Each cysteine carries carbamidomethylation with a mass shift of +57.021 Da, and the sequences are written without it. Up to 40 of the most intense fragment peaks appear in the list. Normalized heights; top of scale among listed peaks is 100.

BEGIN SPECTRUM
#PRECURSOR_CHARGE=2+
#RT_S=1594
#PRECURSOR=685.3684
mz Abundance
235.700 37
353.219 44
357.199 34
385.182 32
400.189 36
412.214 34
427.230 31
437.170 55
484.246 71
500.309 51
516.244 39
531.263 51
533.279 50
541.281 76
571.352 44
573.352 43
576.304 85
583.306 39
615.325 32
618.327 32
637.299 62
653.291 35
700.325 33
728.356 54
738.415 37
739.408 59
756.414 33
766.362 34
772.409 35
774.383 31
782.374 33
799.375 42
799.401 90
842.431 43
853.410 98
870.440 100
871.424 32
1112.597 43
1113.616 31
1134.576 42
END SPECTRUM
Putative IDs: {"AVENTVNAAPIATV": "strong, 90%"}
Modified residues: none; Precursor error: -1.9 ppm; Intensity explained: 36%; Backbone bonds with an ion: 4 of 13; Source protein: aminocyclopropanecarboxylate oxidase (NbACO2b, A0A8J9SKY7); Residues: 303-316; Precursor neutral mass: 1368.722 Da; Order not shown by the fragments: A1-V6, P10-V14
Interpreted peaks: 500.309 -> y5, 571.352 -> y6, 756.414 -> y8, 728.356 -> b7, 799.401 -> b8, 870.440 -> b9, 738.415 -> y8-H2O, 739.408 -> y8-NH3, 782.374 -> b8-NH3, 853.410 -> b9-NH3, 1134.576 -> b12-NH3, 353.219 -> AAPI internal

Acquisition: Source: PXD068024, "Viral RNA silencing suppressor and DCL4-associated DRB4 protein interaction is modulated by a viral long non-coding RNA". This sample is of Nicotiana benthamiana origin. Recorded for this sample: material: leaf; treatment: TurboID-EYFP-p14 (bait); extract: streptavidin enrichment of biotinylated proteins; dose: 200 µM biotin; time: 40 h post-infiltration plus 6 h biotin; method: timsTOF Pro 2, DDA. The protease used was trypsin.